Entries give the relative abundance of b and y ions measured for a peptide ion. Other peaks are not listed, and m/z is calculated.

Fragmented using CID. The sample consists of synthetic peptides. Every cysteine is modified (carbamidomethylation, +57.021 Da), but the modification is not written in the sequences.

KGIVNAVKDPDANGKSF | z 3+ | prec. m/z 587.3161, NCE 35
pico 186.12 intens. 30 b2+
pico 253.12 intens. 140 y2+
pico 299.21 intens. 30 b3+
pico 341.72 intens. 10 b7++
pico 381.21 intens. 50 y3+
pico 398.28 intens. 70 b4+
pico 418.20 intens. 450 y8++
pico 438.23 intens. 70 y4+
pico 463.28 intens. 600 b9++
pico 475.71 intens. 100 y9++
pico 512.32 intens. 70 b5+
pico 539.76 intens. 60 y10++
pico 552.28 intens. 80 y5+
pico 569.32 intens. 350 b11++
pico 604.84 intens. 60 b12++
pico 623.31 intens. 190 y6+
pico 624.81 intens. 80 y12++
pico 661.86 intens. 70 b13++
pico 681.84 intens. 190 y13++
pico 682.42 intens. 400 b7+
pico 690.37 intens. 80 b14++
pico 731.37 intens. 120 y14++
pico 738.34 intens. 70 y7+
pico 754.41 intens. 1000 b15++
pico 787.91 intens. 40 y15++
pico 797.93 intens. 230 b16++
pico 810.52 intens. 160 b8+
pico 816.42 intens. 600 y16++
pico 835.39 intens. 490 y8+
pico 925.55 intens. 250 b9+
pico 950.42 intens. 120 y9+
pico 1078.52 intens. 40 y10+

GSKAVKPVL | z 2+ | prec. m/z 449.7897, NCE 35
pico 132.10 intens. 30 y1+
pico 145.06 intens. 20 b2+
pico 228.66 intens. 20 y4++
pico 231.17 intens. 50 y2+
pico 273.16 intens. 130 b3+
pico 328.22 intens. 540 y3+
pico 334.71 intens. 100 b7++
pico 344.19 intens. 380 b4+
pico 377.76 intens. 760 y7++
pico 384.24 intens. 680 b8++
pico 421.28 intens. 100 y8++
pico 443.26 intens. 470 b5+
pico 456.32 intens. 310 y4+
pico 555.39 intens. 610 y5+
pico 571.36 intens. 260 b6+
pico 626.42 intens. 1000 y6+
pico 668.41 intens. 60 b7+
pico 754.52 intens. 50 y7+
pico 767.48 intens. 190 b8+

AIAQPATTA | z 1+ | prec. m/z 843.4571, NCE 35
pico 292.15 intens. 20 y3+
pico 384.22 intens. 30 b4+
pico 460.24 intens. 1000 y5+
pico 481.28 intens. 20 b5+
pico 552.31 intens. 130 b6+
pico 588.30 intens. 150 y6+
pico 653.36 intens. 330 b7+
pico 659.34 intens. 100 y7+
pico 754.41 intens. 540 b8+

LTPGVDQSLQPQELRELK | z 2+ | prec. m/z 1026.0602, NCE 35
pico 369.21 intens. 40 b4+
pico 545.34 intens. 20 y4+
pico 658.42 intens. 40 y5+
pico 734.91 intens. 60 y12++
pico 787.47 intens. 20 y6+
pico 792.42 intens. 20 y13++
pico 831.94 intens. 10 b15++
pico 896.47 intens. 10 b16++
pico 911.48 intens. 30 b9+
pico 918.99 intens. 1000 y16++
pico 953.01 intens. 30 b17++
pico 969.52 intens. 30 y17++
pico 1012.58 intens. 250 y8+
pico 1039.54 intens. 20 b10+
pico 1140.64 intens. 60 y9+
pico 1253.72 intens. 30 y10+
pico 1340.75 intens. 50 y11+
pico 1393.70 intens. 10 b13+
pico 1468.81 intens. 100 y12+
pico 1583.84 intens. 40 y13+
pico 1836.98 intens. 10 y16+

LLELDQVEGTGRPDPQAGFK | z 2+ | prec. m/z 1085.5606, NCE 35
pico 351.20 intens. 20 y3+
pico 356.22 intens. 20 b3+
pico 422.24 intens. 60 y4+
pico 550.30 intens. 20 y5+
pico 584.33 intens. 50 b5+
pico 647.35 intens. 790 y6+
pico 680.34 intens. 10 y13++
pico 712.39 intens. 10 b6+
pico 793.90 intens. 80 y15++
pico 810.92 intens. 10 b15++
pico 811.46 intens. 20 b7+
pico 851.41 intens. 30 y16++
pico 859.43 intens. 60 y8+
pico 907.96 intens. 50 y17++
pico 938.97 intens. 20 b18++
pico 940.50 intens. 80 b8+
pico 972.48 intens. 60 y18++
pico 1012.51 intens. 40 b19++
pico 1015.53 intens. 20 y9+
pico 1072.55 intens. 30 y10+
pico 1155.59 intens. 10 b11+
pico 1173.60 intens. 20 y11+
pico 1230.62 intens. 120 y12+
pico 1311.69 intens. 80 b12+
pico 1359.67 intens. 80 y13+
pico 1458.73 intens. 40 y14+
pico 1523.77 intens. 1000 b14+
pico 1586.79 intens. 20 y15+
pico 1748.88 intens. 20 b16+
pico 1819.92 intens. 20 b17+
pico 1876.94 intens. 10 b18+

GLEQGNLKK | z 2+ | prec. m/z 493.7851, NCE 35
pico 147.11 intens. 131 y1+
pico 171.11 intens. 361 b2+
pico 251.67 intens. 33 y4++
pico 275.21 intens. 164 y2+
pico 300.16 intens. 148 b3+
pico 344.21 intens. 82 y6++
pico 388.29 intens. 115 y3+
pico 408.73 intens. 623 y7++
pico 428.21 intens. 82 b4+
pico 465.27 intens. 262 y8++
pico 485.24 intens. 705 b5+
pico 502.33 intens. 82 y4+
pico 559.36 intens. 967 y5+
pico 599.28 intens. 49 b6+
pico 687.41 intens. 1000 y6+
pico 712.36 intens. 295 b7+
pico 816.46 intens. 951 y7+
pico 840.46 intens. 164 b8+

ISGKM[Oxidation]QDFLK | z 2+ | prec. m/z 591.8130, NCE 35
pico 201.12 intens. 24 b2+
pico 260.20 intens. 48 y2+
pico 386.24 intens. 48 b4+
pico 407.27 intens. 405 y3+
pico 462.22 intens. 24 b8++
pico 463.24 intens. 95 y7++
pico 491.75 intens. 595 y8++
pico 518.76 intens. 48 b9++
pico 522.29 intens. 71 y4+
pico 533.28 intens. 71 b5+
pico 535.27 intens. 1000 y9++
pico 650.35 intens. 71 y5+
pico 661.33 intens. 24 b6+
pico 776.36 intens. 333 b7+
pico 797.39 intens. 310 y6+
pico 923.43 intens. 143 b8+
pico 982.50 intens. 143 y8+
pico 1036.51 intens. 238 b9+
pico 1069.53 intens. 48 y9+

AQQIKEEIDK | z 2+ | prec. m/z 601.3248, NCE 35
pico 200.10 intens. 270 b2+
pico 262.14 intens. 300 y2+
pico 285.17 intens. 20 b5++
pico 328.16 intens. 420 b3+
pico 375.22 intens. 270 y3+
pico 381.21 intens. 20 y6++
pico 414.22 intens. 30 b7++
pico 437.75 intens. 10 y7++
pico 441.25 intens. 250 b4+
pico 470.76 intens. 10 b8++
pico 501.78 intens. 340 y8++
pico 504.27 intens. 320 y4+
pico 528.27 intens. 40 b9++
pico 565.81 intens. 170 y9++
pico 569.34 intens. 700 b5+
pico 633.31 intens. 530 y5+
pico 698.38 intens. 200 b6+
pico 761.40 intens. 1000 y6+
pico 827.43 intens. 330 b7+
pico 874.49 intens. 820 y7+
pico 940.51 intens. 320 b8+
pico 1002.55 intens. 800 y8+
pico 1055.54 intens. 500 b9+

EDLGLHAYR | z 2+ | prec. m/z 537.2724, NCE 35
pico 175.12 intens. 10 y1+
pico 245.08 intens. 20 b2+
pico 273.64 intens. 20 y4++
pico 330.18 intens. 20 y5++
pico 338.18 intens. 40 y2+
pico 358.70 intens. 40 y6++
pico 409.22 intens. 100 y3+
pico 415.18 intens. 430 b4+
pico 472.75 intens. 50 y8++
pico 528.27 intens. 1000 b5+
pico 546.28 intens. 210 y4+
pico 659.36 intens. 40 y5+
pico 665.33 intens. 40 b6+
pico 716.38 intens. 120 y6+
pico 736.36 intens. 20 b7+
pico 829.47 intens. 20 y7+
pico 899.43 intens. 30 b8+

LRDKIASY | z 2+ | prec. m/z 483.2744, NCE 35
pico 182.08 intens. 433 y1+
pico 269.11 intens. 622 y2+
pico 270.19 intens. 167 b2+
pico 313.70 intens. 67 b5++
pico 340.15 intens. 89 y3+
pico 348.68 intens. 44 y6++
pico 349.22 intens. 178 b6++
pico 385.22 intens. 122 b3+
pico 392.74 intens. 478 b7++
pico 426.73 intens. 44 y7++
pico 453.23 intens. 56 y4+
pico 513.31 intens. 200 b4+
pico 581.33 intens. 56 y5+
pico 626.40 intens. 456 b5+
pico 696.36 intens. 167 y6+
pico 697.44 intens. 1000 b6+
pico 784.47 intens. 144 b7+

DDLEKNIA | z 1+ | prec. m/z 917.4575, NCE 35
pico 344.15 intens. 40 b3+
pico 445.28 intens. 60 y4+
pico 473.19 intens. 120 b4+
pico 574.32 intens. 30 y5+
pico 601.28 intens. 60 b5+
pico 687.40 intens. 90 y6+
pico 715.33 intens. 220 b6+
pico 802.43 intens. 140 y7+
pico 828.41 intens. 1000 b7+